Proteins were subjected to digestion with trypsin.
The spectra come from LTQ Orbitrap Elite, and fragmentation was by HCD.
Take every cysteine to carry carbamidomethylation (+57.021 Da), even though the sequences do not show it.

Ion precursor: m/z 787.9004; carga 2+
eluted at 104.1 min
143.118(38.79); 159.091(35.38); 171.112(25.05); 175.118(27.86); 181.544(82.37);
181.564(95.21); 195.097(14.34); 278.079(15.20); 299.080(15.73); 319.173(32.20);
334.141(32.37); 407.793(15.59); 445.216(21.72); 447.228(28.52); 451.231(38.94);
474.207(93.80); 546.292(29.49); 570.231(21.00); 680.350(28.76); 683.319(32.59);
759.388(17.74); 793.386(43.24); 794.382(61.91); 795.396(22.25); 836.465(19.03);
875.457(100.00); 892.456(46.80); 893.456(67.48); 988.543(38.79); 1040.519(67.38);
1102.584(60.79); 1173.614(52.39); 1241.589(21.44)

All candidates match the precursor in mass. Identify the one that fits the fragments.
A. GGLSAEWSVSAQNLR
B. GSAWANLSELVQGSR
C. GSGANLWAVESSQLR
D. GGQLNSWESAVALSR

The peptide is GSAWANLSELVQGSR (B). Matched b and y ions by option: 2 for A, 10 for B, 2 for C and 2 for D.

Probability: 0.99
Fragment annotation: y(8) (875.457); y(10) (1102.584); y(11) (1173.614); y(9) (988.543); immonium W (159.091); b(7)-NH3 (683.319); y(3) (319.173); y(5) (546.292); y(12)++ (680.350); y(4) (447.228); y(1) (175.118); b(6)-NH3 (570.231); y(14)++ (759.388)